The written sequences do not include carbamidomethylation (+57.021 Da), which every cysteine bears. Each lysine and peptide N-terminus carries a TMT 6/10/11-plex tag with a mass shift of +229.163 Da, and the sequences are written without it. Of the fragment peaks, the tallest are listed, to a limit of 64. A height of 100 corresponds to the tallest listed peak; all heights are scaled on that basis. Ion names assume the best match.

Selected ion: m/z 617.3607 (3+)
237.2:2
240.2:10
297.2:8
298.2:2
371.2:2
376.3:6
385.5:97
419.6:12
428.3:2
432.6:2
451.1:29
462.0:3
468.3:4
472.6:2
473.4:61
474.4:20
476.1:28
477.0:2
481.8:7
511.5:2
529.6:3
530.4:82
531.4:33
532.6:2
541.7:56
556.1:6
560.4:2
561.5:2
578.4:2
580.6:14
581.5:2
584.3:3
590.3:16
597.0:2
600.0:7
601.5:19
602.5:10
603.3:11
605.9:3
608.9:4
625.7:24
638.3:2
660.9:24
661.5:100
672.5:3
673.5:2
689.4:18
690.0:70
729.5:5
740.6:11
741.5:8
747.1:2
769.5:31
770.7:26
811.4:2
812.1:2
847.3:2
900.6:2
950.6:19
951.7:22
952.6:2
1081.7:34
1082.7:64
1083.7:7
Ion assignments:
y1	376.3
y2	473.4
y2^2	237.2
y3	530.4
y4	601.5
y5	672.5
y6	769.5
y6^2	385.5
y7	900.6
y7^2	451.1
y9^2	556.1
b4	740.6
b6	950.6
b6^2	476.1
b7	1081.7
b7^2	541.7
b8^2	590.3
b9^2	625.7
b10^2	660.9
b11^2	689.4
y2+i	474.4
y3+i	531.4
y4+i	602.5
Sequence: FTVYPIMPAAGPK
Est. probability: 99%
Theoretical neutral mass: 1849.0578 Da
Precursor mass error: +1.4 ppm
Backbone bonds with an ion: 8 of 12
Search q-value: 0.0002
Species: Homo sapiens
Precursor neutral mass: 1849.060 Da
Stretches of unproven order: F1-Y4, P5-I6

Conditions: In terms of species, the sample is from Homo sapiens. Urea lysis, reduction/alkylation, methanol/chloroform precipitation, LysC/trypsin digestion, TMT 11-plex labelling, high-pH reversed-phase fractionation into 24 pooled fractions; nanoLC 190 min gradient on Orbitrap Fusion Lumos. Proteolytic enzyme: trypsin. Instrument and fragmentation method: Orbitrap Fusion Lumos, CID. The fragment scans are low resolution (about ±0.5 m/z).